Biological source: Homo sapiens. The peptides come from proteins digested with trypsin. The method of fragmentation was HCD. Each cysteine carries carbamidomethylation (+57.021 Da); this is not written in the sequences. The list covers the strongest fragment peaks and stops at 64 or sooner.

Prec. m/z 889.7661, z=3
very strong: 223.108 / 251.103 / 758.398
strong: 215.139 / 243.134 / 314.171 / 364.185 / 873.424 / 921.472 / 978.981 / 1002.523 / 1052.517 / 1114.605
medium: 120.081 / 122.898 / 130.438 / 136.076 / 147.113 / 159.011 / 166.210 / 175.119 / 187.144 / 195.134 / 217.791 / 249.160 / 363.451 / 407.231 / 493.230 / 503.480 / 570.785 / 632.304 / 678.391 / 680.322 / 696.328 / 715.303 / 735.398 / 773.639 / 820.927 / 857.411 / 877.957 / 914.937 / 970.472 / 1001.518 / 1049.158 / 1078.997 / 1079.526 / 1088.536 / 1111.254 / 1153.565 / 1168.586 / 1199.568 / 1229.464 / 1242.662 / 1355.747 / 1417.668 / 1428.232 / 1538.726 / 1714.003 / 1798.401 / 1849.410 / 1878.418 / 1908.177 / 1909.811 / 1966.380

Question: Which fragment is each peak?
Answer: 147.113: y1 +K, 758.398: y6, 873.424: y7 +D, 1001.518: y8 +K, 1114.605: y9 +L, 1242.662: y10 +Q, 1355.747: y11 +L, 735.398: y12^2 +N, 820.927: y14^2 +GN, 877.957: y15^2 +N, 921.472: y16^2 +S, 978.981: y17^2 +N[+0.9840], 1052.517: y18^2 +F, 251.103: b2 +SY, 364.185: b3 +L, 493.230: b4 +E, 970.472: y17-NH3^2, 1079.526: y19-NH3^2, 223.108: a2, 215.139: internal LE-CO, 243.134: internal LE, 314.171: internal LEA, 120.081: immonium F, 136.076: immonium Y, 1002.523: y8 iso1

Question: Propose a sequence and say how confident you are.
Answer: SYLEAFN[+0.9840]SNGNNLQLKDPTCRPK
Chance of being right: 95%
Runners-up: n/a

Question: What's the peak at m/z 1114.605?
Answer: What appears at m/z 1114.605 is y9, namely the last 9 residues (LKDPTCRPK), charge 1+.

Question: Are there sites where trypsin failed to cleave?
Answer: n = 1; after K16.

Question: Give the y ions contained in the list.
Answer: y1, y6, y7, y8, y9, y10, y11, y12, y14, y15, y16, y17 and y18.